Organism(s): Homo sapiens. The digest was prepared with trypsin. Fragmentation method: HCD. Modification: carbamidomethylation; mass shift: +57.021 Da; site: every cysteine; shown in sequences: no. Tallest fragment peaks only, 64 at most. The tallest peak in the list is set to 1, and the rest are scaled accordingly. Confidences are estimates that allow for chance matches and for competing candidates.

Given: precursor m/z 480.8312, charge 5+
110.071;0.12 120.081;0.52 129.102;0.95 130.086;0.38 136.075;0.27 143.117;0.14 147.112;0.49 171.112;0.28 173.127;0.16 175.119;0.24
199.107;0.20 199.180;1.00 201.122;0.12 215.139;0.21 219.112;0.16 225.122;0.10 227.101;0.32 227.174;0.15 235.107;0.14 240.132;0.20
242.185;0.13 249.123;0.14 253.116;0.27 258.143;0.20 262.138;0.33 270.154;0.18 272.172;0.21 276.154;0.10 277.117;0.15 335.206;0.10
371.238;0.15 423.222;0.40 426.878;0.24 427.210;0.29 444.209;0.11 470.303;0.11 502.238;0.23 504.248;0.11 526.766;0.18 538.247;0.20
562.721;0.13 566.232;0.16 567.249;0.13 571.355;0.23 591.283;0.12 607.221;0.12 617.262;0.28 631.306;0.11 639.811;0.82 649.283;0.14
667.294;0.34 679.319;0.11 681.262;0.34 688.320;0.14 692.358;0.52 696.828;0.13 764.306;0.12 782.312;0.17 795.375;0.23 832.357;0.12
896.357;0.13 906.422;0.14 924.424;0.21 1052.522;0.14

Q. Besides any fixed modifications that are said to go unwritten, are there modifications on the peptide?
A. Yes, report oxidation on M3.

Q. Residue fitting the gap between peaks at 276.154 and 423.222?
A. Measured gap 147.068 versus residue mass 147.068: a match to phenylalanine (F).

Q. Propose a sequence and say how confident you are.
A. LIM[Oxidation]RFDDTNPEKEKEDFEK [secure, 99%]

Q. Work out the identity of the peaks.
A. 147.112 [y1], 276.154 [y2], 423.222 [y3], 538.247 [y4], 667.294 [y5], 795.375 [y6], 924.424 [y7], 1052.522 [y8], 526.766 [y8²⁺], 591.283 [y9²⁺], 639.811 [y10²⁺], 426.878 [y10³⁺], 696.828 [y11²⁺], 227.174 [b2], 129.102 [y1-H2O], 130.086 [y1-NH3], 258.143 [y2-H2O], 649.283 [y5-H2O], 906.422 [y7-H2O], 631.306 [y10-NH3²⁺], 688.320 [y11-NH3²⁺], 199.180 [a2], 199.107 [int(PE-CO)], 227.101 [int(PE)], 249.123 [int(FE-CO)], 277.117 [int(FE)], 120.081 [immonium F], 427.210 [y10³⁺+i]

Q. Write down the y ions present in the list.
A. y1, y2, y3, y4, y5, y6, y7, y8, y9, y10 and y11.

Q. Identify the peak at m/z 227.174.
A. m/z: 227.174 | Ion: b2 | Description: the first 2 residues (LI), charge 1+

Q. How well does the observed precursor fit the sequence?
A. m/z (calc) = 480.8336; error = -4.9 ppm.